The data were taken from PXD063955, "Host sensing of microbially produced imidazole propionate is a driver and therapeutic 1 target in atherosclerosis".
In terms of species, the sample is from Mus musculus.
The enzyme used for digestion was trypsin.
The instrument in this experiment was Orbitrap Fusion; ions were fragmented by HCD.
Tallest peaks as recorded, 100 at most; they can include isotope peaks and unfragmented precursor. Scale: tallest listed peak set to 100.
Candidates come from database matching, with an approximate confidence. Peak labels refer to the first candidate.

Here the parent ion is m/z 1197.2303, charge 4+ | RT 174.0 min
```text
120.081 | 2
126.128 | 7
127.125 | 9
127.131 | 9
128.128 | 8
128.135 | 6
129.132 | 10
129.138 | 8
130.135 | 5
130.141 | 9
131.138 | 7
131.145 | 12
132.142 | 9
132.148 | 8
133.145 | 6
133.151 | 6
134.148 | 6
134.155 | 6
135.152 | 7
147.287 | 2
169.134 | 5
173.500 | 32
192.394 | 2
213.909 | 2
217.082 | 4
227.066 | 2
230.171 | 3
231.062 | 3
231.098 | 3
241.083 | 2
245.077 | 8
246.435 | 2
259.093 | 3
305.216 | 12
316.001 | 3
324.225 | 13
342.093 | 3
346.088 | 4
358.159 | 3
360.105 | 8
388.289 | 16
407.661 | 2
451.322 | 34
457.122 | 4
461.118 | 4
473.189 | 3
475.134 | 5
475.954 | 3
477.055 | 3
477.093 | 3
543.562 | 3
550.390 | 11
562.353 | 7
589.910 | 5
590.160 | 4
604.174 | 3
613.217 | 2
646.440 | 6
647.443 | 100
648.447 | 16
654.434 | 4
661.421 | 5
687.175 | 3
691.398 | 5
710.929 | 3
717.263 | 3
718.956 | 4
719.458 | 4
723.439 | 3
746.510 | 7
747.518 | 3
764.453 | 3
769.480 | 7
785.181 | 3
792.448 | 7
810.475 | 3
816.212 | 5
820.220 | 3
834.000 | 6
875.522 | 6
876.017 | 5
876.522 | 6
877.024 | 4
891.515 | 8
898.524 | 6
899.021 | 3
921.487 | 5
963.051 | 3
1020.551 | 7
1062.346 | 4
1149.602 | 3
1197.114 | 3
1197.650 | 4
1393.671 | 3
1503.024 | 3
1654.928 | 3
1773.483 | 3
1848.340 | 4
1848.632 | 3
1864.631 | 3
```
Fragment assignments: immonium F 120.081, tag reporter 126.128, tag reporter 127.125, tag reporter 127.131, tag reporter 128.128, tag reporter 128.135, tag reporter 129.132, tag reporter 129.138, tag reporter 130.135, tag reporter 130.141, tag reporter 131.138, tag reporter 131.145, tag reporter 132.142, tag reporter 132.148, tag reporter 133.145, tag reporter 133.151, tag reporter 134.148, tag reporter 134.155, tag reporter 135.152, DE-CO internal 217.082, DE-H2O internal 227.066, DD internal 231.062, ET internal 231.098, EE-H2O internal 241.083, DE internal 245.077, EE internal 259.093, intact tag 305.216, y3++ 324.225, DED-H2O internal 342.093, DDD internal 346.088, b3 358.159, DED internal 360.105, y1 451.322, DDDD internal 461.118, b4 473.189, DEDD internal 475.134, y2 550.390, EK[TMTpro] internal 562.353, y5++ 589.910, y3 647.443, y3 M+1 648.447, y6++ 654.434, EK[TMTpro]V internal 661.421, EEK[TMTpro] internal 691.398, b6 717.263, y7++ 718.956, y7++ M+1 719.458, y4 746.510, y4 M+1 747.518, y8++ 769.480, TEEK[TMTpro] internal 792.448, y9++ 834.000, y10++ 898.524, y10++ M+1 899.021, y11++ 963.051, y12++ 1020.551, b9 1062.346
Interpretation: LDEDDEDDDEDDEDDEDDDDDDFDEEETEEK[TMTpro]VPVK[TMTpro] (confidence 90%)
Modifications: a TMTpro tag on K31 and a TMTpro tag on K35; Calculated mass: 4784.8885 Da; Error: +0.8 ppm; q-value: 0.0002; Protein match: Nucleophosmin (Npm1, Q61937); Organism: Mus musculus; Measured neutral mass: 4784.892 Da; Residues whose order the peaks leave open: L1-E3, D5-E6, E10-F23